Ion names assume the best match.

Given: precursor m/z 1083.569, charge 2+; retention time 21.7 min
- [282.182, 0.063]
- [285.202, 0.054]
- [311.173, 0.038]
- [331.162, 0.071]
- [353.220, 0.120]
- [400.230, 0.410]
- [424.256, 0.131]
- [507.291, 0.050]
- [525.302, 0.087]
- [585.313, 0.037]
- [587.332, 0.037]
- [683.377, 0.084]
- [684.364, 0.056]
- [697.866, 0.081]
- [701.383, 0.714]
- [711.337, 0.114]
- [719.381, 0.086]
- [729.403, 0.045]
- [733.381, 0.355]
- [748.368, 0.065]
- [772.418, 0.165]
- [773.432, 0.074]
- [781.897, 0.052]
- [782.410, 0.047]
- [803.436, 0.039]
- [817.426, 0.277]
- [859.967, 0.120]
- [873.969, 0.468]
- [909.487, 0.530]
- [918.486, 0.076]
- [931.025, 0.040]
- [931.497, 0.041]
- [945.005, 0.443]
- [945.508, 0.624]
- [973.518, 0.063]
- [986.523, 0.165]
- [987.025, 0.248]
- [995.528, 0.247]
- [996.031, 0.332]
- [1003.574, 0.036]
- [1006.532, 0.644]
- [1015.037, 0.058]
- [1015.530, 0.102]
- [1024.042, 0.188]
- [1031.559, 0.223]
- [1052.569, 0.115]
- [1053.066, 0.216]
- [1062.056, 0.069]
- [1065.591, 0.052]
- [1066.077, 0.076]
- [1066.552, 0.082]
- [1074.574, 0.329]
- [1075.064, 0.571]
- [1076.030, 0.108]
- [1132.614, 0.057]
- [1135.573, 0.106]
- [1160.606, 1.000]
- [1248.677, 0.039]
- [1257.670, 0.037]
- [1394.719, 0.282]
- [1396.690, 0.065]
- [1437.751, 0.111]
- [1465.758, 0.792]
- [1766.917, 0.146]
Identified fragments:
701.383,y8+
772.418,y9+ +A
909.487,y10+ +H
1006.532,y11+ +P
1135.573,y12+ +E
1248.677,y13+ +I
1766.917,y18+
285.202,b2+ +RK
400.230,b3+ +D
585.313,b5+ +GQ
748.368,b6+ +Y
918.486,b8+ +GL
1031.559,b9+ +I
1160.606,b10+ +E
1257.670,b11+ +P
1394.719,b12+ +H
697.866,b12++
1465.758,b13+ +A
733.381,b13++
781.897,b14++ +P
817.426,b15++ +A
873.969,b16++ +I
945.005,b18++ +AA
995.528,b19++ +T
1024.042,b20++ +G
331.162,y4-H2O+
683.377,y8-H2O+
782.410,y16-H2O++
986.523,b19-H2O++
987.025,b19-NH3++
1015.037,b20-H2O++
1015.530,b20-NH3++
1003.574,a9+
1132.614,a10+
1074.574,prec-H2O++
1075.064,prec-NH3++
282.182,internal PAI
353.220,internal APAI
424.256,internal PAIAA
525.302,internal PAIAAT
587.332,internal PHAPAI
945.508,b18++ iso1
996.031,b19++ iso1
Matches:
1) RKDGQYGLIEPHAPAIAATGT 99%
PTMs: none | Chemical formula: C95H152N28O30 | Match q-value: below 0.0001

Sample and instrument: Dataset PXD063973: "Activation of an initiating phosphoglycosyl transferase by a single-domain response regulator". Origin (species): Myxococcus xanthus DK 1622. Recorded for this sample: strain: DK1622 background; material: cells. Digest: trypsin. Acquired on Orbitrap Exploris 480 with HCD.